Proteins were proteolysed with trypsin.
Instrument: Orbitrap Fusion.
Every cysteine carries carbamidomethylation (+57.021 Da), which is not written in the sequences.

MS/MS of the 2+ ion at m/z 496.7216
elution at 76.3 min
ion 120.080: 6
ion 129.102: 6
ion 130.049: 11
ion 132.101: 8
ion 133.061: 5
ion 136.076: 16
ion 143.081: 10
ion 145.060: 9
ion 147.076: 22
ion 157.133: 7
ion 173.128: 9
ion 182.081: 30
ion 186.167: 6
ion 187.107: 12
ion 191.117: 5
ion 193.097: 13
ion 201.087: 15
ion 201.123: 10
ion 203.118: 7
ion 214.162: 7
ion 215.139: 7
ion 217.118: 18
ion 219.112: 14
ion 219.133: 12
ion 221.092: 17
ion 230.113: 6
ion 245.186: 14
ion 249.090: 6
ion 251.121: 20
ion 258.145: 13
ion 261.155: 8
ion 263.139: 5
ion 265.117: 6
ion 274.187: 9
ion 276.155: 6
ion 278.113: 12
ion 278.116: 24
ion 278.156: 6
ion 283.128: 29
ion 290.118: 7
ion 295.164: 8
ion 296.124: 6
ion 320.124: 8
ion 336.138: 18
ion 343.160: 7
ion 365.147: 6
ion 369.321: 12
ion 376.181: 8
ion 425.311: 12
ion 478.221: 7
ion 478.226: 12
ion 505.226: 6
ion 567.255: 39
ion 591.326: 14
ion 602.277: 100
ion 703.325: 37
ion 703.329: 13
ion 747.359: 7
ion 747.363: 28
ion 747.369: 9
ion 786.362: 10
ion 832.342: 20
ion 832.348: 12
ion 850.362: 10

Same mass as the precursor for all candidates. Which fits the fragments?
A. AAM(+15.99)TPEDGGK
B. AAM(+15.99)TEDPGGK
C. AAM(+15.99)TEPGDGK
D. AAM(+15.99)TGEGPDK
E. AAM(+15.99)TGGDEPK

Option A. Matches (b and y ions) = 8 for A, 6 for B, 6 for C, 5 for D and 5 for E.

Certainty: very high
Assigned peaks: 602.277 y6 | 703.325 y7 | 832.348 y8-H2O | 187.107 y2-NH3 | 786.362 y8-CH4SO | 143.081 b2 | 850.362 y8 | 261.155 y3 | 376.181 y4 | 343.160 y7-H2O^2 | 290.118 b3 | 129.102 y1-H2O | 505.226 y5